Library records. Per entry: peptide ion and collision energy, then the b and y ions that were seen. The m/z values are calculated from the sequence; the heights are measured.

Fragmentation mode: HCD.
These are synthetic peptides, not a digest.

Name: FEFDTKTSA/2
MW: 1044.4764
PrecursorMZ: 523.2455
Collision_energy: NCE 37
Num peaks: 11
177.087 16 y2
277.118 100 b2
385.190 2 y7^2
406.230 39 y4
424.187 1 b3
507.277 51 y5
622.304 34 y6
640.261 2 b5
769.373 45 y7
869.404 2 b7
898.415 10 y8

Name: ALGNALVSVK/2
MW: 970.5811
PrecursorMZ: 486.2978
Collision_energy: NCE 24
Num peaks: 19
147.113 3 y1
185.128 30 b2
242.150 4 b3
246.181 1 y2
333.213 9 y3
356.193 3 b4
394.237 1 y8^2
427.230 2 b5
432.282 5 y4
450.779 10 y9^2
540.314 1 b6
545.366 8 y5
616.403 8 y6
639.382 1 b7
726.414 1 b8
730.446 8 y7
787.467 100 y8
825.483 1 b9
900.551 2 y9

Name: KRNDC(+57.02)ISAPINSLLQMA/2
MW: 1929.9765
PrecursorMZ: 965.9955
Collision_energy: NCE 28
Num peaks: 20
221.095 8 y2
349.154 17 y3
462.238 4 y4
514.273 13 b4
578.301 4 b10^2
635.322 8 b11^2
678.838 17 b12^2
735.380 42 b13^2
787.388 15 b6
791.922 51 b14^2
855.951 100 b15^2
874.420 13 b7
921.472 55 b16^2
945.457 53 b8
986.534 21 y9
1057.571 3 y10
1155.594 13 b10
1269.637 7 b11
1356.669 3 b12
1469.753 5 b13

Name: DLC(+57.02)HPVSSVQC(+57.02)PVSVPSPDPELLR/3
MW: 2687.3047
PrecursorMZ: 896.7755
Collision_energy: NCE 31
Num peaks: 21
175.119 28 y1
229.118 5 b2
401.287 3 y3
420.235 6 y7^2
512.277 9 y9^2
526.208 12 b4
562.264 7 b10^2
627.382 80 y5
642.279 8 b11^2
722.329 9 b6
809.361 7 b7
839.462 14 y7
896.967 63 y16^2
926.494 4 y8
995.461 11 b9
1023.547 100 y9
1122.615 4 y10
1123.520 22 b10
1209.647 11 y11
1283.551 19 b11
1405.769 6 y13

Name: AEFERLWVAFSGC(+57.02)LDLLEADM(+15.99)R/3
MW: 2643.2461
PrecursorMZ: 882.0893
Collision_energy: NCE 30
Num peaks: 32
175.119 10 y1
201.087 11 b2
322.154 46 y2
348.155 3 b3
437.181 21 y3
466.735 9 b7^2
508.218 52 y4
516.269 14 b8^2
551.788 16 b9^2
625.322 10 b10^2
633.299 11 b5
637.261 100 y5
668.838 8 b11^2
746.383 15 b6
750.345 84 y6
771.850 3 y13^2
777.364 3 b13^2
863.429 44 y7
891.419 4 b15^2
932.462 50 b7
978.456 78 y8
1031.531 87 b8
1091.540 30 y9
1102.568 85 b9
1249.636 50 b10
1251.571 16 y10
1308.592 21 y11
1336.668 19 b11
1393.690 15 b12
1395.624 21 y12
1542.693 2 y13
1553.721 7 b13

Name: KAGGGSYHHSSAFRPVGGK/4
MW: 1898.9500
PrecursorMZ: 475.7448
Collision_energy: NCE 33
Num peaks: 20
147.113 45 y1
261.156 19 y3
381.540 33 y11^3
416.245 13 y8^2
457.277 17 y5
503.277 53 y10^2
529.599 12 y15^3
548.606 44 y16^3
567.613 100 y17^3
571.807 56 y11^2
585.289 16 b18^3
591.292 55 y18^3
621.299 16 b7
640.336 18 y12^2
758.358 36 b8
765.384 12 y14^2
822.406 34 y16^2
850.916 61 y17^2
918.516 18 y9
1005.548 37 y10

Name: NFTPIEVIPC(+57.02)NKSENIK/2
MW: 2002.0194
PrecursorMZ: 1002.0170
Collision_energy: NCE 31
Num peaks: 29
147.113 3 y1
260.197 2 y2
262.119 40 b2
363.166 21 b3
374.240 3 y3
460.219 1 b4
503.282 2 y4
545.271 2 y9^2
573.303 2 b5
590.314 7 y5
601.814 2 y10^2
702.346 3 b6
715.869 3 y12^2
718.409 3 y6
772.411 1 y13^2
801.414 9 b7
820.937 32 y14^2
832.452 4 y7
871.461 10 y15^2
914.498 4 b8
992.483 3 y8
1089.536 100 y9
1202.620 20 y10
1285.625 1 b11
1301.688 11 y11
1413.719 2 b12
1430.731 8 y12
1543.815 1 y13
1640.868 13 y14

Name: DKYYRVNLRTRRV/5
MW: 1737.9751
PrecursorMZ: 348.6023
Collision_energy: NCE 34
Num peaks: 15
118.086 5 y1
215.648 3 y3^2
229.817 2 y5^3
244.129 10 b2
266.172 21 y4^2
267.512 2 y6^3
274.187 9 y2
305.526 17 y7^3
338.549 34 y8^3
390.583 11 y9^3
407.193 7 b3
444.937 100 y10^3
457.786 12 y7^2
499.292 71 y11^3
507.320 18 y8^2

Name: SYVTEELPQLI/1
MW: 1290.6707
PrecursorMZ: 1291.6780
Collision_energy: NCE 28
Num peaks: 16
132.102 1 y1
245.186 1 y2
251.103 3 b2
350.171 4 b3
373.245 3 y3
451.219 5 b4
470.297 100 y4
580.261 5 b5
583.381 15 y5
709.304 29 b6
712.424 1 y6
822.388 20 b7
919.441 2 b8
942.514 1 y8
1047.499 6 b9
1160.583 9 b10